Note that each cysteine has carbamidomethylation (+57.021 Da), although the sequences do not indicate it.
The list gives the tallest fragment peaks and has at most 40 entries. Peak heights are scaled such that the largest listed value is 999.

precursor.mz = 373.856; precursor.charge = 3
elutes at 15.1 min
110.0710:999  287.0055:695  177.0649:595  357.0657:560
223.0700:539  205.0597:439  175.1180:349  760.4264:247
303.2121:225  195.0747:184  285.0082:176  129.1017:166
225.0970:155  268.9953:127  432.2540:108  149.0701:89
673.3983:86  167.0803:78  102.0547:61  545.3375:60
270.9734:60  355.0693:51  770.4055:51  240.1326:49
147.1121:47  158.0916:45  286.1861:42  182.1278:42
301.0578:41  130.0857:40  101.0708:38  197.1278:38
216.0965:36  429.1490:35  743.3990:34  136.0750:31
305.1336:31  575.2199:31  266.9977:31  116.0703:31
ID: EAHSQIEKR with a sodium ion in place of a proton (+21.982 Da); the site is not settled (prob. 0.90)
Protein's organism: Homo sapiens
Assignments:
110.0710: Imm-H
223.0700: b2
205.0597: b2-H2O
175.1180: y1
760.4264: y6
303.2121: y2
195.0747: a2
225.0970: HS internal
432.2540: y3
673.3983: y5
102.0547: Imm-E
545.3375: y4
158.0916: y1-NH3
286.1861: y2-NH3
101.0708: Imm-Q
216.0965: SQ internal
429.1490: b4-H2O
743.3990: y6-NH3
575.2199: b5

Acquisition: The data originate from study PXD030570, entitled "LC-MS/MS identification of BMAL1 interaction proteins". Sampled organism(s): Homo sapiens. The study examines how the circadian clock protein BMAL1 protects primate mesenchymal progenitor cells from aging by stabilizing heterochromatin and silencing LINE1. This dataset identifies BMAL1-interacting proteins by pull-down with BMAL1 as bait compared with a luciferase (Luc) control, followed by LC-MS/MS. Pull-down proteins separated by gel; bands excised and in-gel digested; nanoLC (Easy nLC 1000) coupled to Q Exactive, data-dependent acquisition, MS1 resolution 70,000, m/z 300–1600. Digestion enzyme: trypsin. Acquired on Q Exactive with HCD.